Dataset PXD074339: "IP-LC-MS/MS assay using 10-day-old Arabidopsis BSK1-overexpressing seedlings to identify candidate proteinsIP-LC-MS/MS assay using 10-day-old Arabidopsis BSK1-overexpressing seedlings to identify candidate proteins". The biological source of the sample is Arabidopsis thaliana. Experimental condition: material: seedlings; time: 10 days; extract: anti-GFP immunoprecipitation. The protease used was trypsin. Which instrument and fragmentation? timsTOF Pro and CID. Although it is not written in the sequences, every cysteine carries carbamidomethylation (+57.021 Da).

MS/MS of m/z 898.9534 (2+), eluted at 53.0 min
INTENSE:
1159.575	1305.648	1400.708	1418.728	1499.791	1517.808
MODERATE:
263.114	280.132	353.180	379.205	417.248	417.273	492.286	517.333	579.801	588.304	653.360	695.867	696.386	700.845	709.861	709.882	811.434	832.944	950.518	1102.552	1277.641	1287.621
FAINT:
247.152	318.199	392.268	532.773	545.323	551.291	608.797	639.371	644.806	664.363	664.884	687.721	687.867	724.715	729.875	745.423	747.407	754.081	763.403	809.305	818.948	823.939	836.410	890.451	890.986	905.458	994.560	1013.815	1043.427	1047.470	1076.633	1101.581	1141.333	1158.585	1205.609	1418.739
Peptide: KLADNCTGLQGFLVFN
Probability: 0.60
Measured neutral mass: 1795.892 Da
Labelled peaks:
y2+ 280.13
y3+ 379.21
y4+ 492.29
b11++ 579.80
y5+ 639.37
b12-NH3++ 644.81
y6+ 696.39
b13-H2O++ 700.85
b13++ 709.86
b15-H2O++ 823.94
b15++ 832.94
parent-NH3++ 890.45
y9+ 994.56
b11+ 1158.59
a12+ 1277.64
b12-H2O+ 1287.62
b12+ 1305.65
b13-H2O+ 1400.71
b13+ 1418.73
b14-H2O+ 1499.79
b14+ 1517.81